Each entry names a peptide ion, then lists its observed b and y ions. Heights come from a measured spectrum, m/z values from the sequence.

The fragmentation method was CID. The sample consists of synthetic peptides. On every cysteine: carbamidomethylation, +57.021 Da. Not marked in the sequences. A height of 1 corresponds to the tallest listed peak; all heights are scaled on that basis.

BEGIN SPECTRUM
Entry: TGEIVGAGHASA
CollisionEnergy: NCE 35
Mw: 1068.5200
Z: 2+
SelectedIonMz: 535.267
mass	Intensity	annotation
159.076	0.03	b2
177.087	0.02	y2
285.635	0.01	y7^2
288.119	0.22	b3
335.169	0.02	y8^2
385.183	0.04	y4
401.203	0.31	b4
411.709	0.02	b9^2
442.204	0.37	y5
447.227	0.04	b10^2
456.233	0.06	y10^2
484.743	0.02	y11^2
490.743	0.58	b11^2
500.271	0.67	b5
513.242	0.21	y6
557.293	0.05	b6
570.263	1.00	y7
628.330	0.13	b7
669.331	0.63	y8
685.352	0.03	b8
782.416	0.19	y9
822.410	0.04	b9
893.448	0.09	b10
911.458	0.02	y10
980.480	0.01	b11
END SPECTRUM

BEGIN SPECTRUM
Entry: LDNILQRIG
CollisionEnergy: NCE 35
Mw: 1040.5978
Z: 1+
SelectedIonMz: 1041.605
mass	Intensity	annotation
456.245	0.02	b4
569.329	0.01	b5
697.388	0.01	b6
699.451	0.01	y6
813.494	1.00	y7
853.489	0.10	b7
966.573	0.05	b8
END SPECTRUM

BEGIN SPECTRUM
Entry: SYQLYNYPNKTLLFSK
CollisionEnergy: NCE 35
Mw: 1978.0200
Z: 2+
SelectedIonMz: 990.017
mass	Intensity	annotation
379.161	0.09	b3
381.213	0.12	y3
492.245	0.09	b4
494.297	0.10	y4
524.313	0.01	y9^2
605.845	0.02	y10^2
607.381	0.06	y5
655.309	0.07	b5
662.867	0.02	y11^2
686.830	0.01	b11^2
708.429	0.10	y6
743.372	0.02	b12^2
744.398	0.14	y12^2
769.352	0.07	b6
799.914	0.04	b13^2
800.940	0.19	y13^2
836.524	0.04	y7
864.970	0.21	y14^2
873.448	0.03	b14^2
916.965	0.03	b15^2
932.415	0.24	b7
946.501	0.05	y15^2
950.567	0.06	y8
1029.468	0.07	b8
1047.620	1.00	y9
1210.683	0.44	y10
1271.605	0.02	b10
1324.726	0.62	y11
1372.653	0.06	b11
1485.737	0.16	b12
1487.789	0.43	y12
1598.821	0.24	b13
1600.873	0.12	y13
1728.932	0.03	y14
1745.890	0.14	b14
1832.922	0.03	b15
END SPECTRUM

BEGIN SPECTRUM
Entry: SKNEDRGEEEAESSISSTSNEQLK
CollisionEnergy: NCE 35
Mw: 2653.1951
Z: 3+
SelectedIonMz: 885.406
mass	Intensity	annotation
259.153	0.01	y4^2
359.690	0.01	y6^2
388.255	0.06	y3
453.730	0.01	y8^2
458.710	0.03	b8^2
459.220	0.03	b4
497.246	0.49	y9^2
517.298	0.03	y4
523.231	0.03	b9^2
553.788	0.03	y10^2
574.247	0.06	b5
587.752	0.04	b10^2
597.304	0.04	y11^2
623.271	0.07	b11^2
631.341	0.16	y5
640.820	0.04	y12^2
687.792	0.31	b12^2
705.341	0.06	y13^2
718.373	0.20	y6
730.348	0.06	b6
731.308	0.31	b13^2
740.860	0.06	y14^2
774.824	0.37	b14^2
787.369	0.04	b7
805.381	0.06	y15^2
819.421	0.27	y7
831.366	1.00	b15^2
874.882	0.43	b16^2
906.453	0.40	y8
916.412	0.04	b8
918.398	0.09	b17^2
934.424	0.03	y17^2
962.935	0.07	y18^2
968.922	0.27	b18^2
993.485	0.97	y9
1012.438	0.11	b19^2
1040.985	0.10	y19^2
1045.454	0.06	b9
1069.459	0.09	b20^2
1098.499	0.03	y20^2
1106.569	0.21	y10
1133.981	0.07	b21^2
1174.497	0.04	b10
1193.601	0.14	y11
1198.010	0.10	b22^2
1220.041	0.06	y22^2
1245.534	0.07	b11
1254.552	0.24	b23^2
1280.633	0.10	y12
1374.577	0.04	b12
1409.675	0.04	y13
1461.609	0.01	b13
1480.713	0.01	y14
END SPECTRUM

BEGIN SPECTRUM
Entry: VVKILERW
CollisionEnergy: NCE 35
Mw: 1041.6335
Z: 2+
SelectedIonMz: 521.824
mass	Intensity	annotation
199.144	0.05	b2
205.097	0.13	y1
220.665	0.02	b4^2
277.207	0.01	b5^2
327.239	0.05	b3
341.729	0.01	b6^2
361.198	0.07	y2
419.779	0.18	b7^2
422.756	1.00	y6^2
440.323	0.20	b4
472.290	0.10	y7^2
490.241	0.16	y3
553.407	0.04	b5
603.325	0.44	y4
682.450	0.05	b6
716.409	0.48	y5
838.551	0.07	b7
844.504	0.20	y6
END SPECTRUM

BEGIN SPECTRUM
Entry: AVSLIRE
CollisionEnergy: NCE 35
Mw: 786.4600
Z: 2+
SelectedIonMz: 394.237
mass	Intensity	annotation
148.060	0.03	y1
171.113	0.26	b2
258.145	0.04	b3
304.162	0.05	y2
309.184	0.05	y5^2
320.711	0.03	b6^2
371.229	0.06	b4
417.246	0.16	y3
484.313	0.03	b5
530.330	0.06	y4
617.362	1.00	y5
640.414	0.10	b6
END SPECTRUM

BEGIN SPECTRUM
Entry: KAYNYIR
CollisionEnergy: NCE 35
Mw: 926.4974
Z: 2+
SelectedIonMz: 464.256
mass	Intensity	annotation
175.119	0.06	y1
200.139	0.04	b2
288.203	0.02	y2
363.203	0.02	b3
364.690	0.02	y5^2
451.266	0.08	y3
565.309	0.17	y4
640.309	0.02	b5
728.373	0.68	y5
753.393	0.07	b6
799.410	1.00	y6
END SPECTRUM

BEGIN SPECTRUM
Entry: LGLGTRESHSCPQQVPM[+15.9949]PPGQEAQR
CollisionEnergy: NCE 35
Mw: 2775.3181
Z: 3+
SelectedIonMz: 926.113
mass	Intensity	annotation
341.218	0.01	b4
374.215	0.02	y3
442.266	0.06	b5
503.257	0.01	y4
515.243	0.01	y9^2
563.769	0.12	y10^2
598.367	0.02	b6
599.785	0.04	b11^2
613.303	0.04	y11^2
688.337	0.02	y6
712.341	0.10	b13^2
727.410	0.01	b7
776.370	0.34	b14^2
785.390	0.05	y7
789.888	0.09	y14^2
814.442	0.02	b8
825.904	1.00	b15^2
869.904	0.01	y15^2
874.431	0.03	b16^2
882.443	0.34	y8
913.420	0.02	y16^2
947.949	0.09	b17^2
951.501	0.09	b9
996.475	0.01	b18^2
1025.465	0.03	y18^2
1029.478	0.03	y9
1038.533	0.04	b10
1045.001	0.01	b19^2
1089.986	0.12	y19^2
1126.531	0.60	y10
1137.541	0.02	b21^2
1198.563	0.07	b11
1225.599	0.04	y11
1237.581	0.01	b23^2
1301.610	0.02	b24^2
1353.658	0.02	y12
1423.675	0.02	b13
1551.733	0.01	b14
1578.769	0.02	y14
1650.802	0.06	b15
END SPECTRUM

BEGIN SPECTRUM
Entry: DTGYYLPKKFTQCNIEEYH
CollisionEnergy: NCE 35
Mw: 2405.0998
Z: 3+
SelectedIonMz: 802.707
mass	Intensity	annotation
274.103	0.02	b3
319.140	0.12	y2
345.658	0.02	y5^2
437.167	0.06	b4
448.183	0.04	y3
469.735	0.02	b8^2
577.225	0.06	y4
597.248	0.01	y9^2
600.230	0.12	b5
607.316	0.22	b10^2
657.840	0.08	b11^2
670.782	0.02	y10^2
690.309	0.04	y5
713.314	0.20	b6
721.869	0.02	b12^2
734.830	0.06	y11^2
847.404	1.00	y13^2
858.906	0.03	b14^2
903.946	0.43	y14^2
915.448	0.03	b15^2
964.383	0.09	y7
979.969	0.03	b16^2
985.477	0.72	y15^2
1044.491	0.28	b17^2
1066.557	0.05	b9
1092.442	0.02	y8
1095.520	0.25	y17^2
1126.022	0.22	b18^2
1193.489	0.04	y9
1213.625	0.04	b10
1314.673	0.02	b11
1340.558	0.04	y10
1442.731	0.01	b12
1468.653	0.02	y11
END SPECTRUM

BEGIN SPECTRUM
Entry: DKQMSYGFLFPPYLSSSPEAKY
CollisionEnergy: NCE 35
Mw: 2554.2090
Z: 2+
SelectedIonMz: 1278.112
mass	Intensity	annotation
607.309	0.04	y5
694.341	0.02	y6
753.324	0.02	b6
781.373	0.02	y7
810.345	0.02	b7
868.405	0.06	y8
957.413	0.05	b8
981.489	0.06	y9
1070.498	0.11	b9
1123.527	0.01	b20^2
1144.552	0.02	y10
1217.566	0.50	b10
1220.598	0.11	y21^2
1241.605	0.05	y11
1314.619	0.02	b11
1338.658	1.00	y12
1485.726	0.20	y13
1574.735	0.03	b13
1598.810	0.07	y14
1687.819	0.04	b14
1745.879	0.02	y15
1774.851	0.01	b15
1802.900	0.06	y16
1948.915	0.03	b17
1965.963	0.02	y17
END SPECTRUM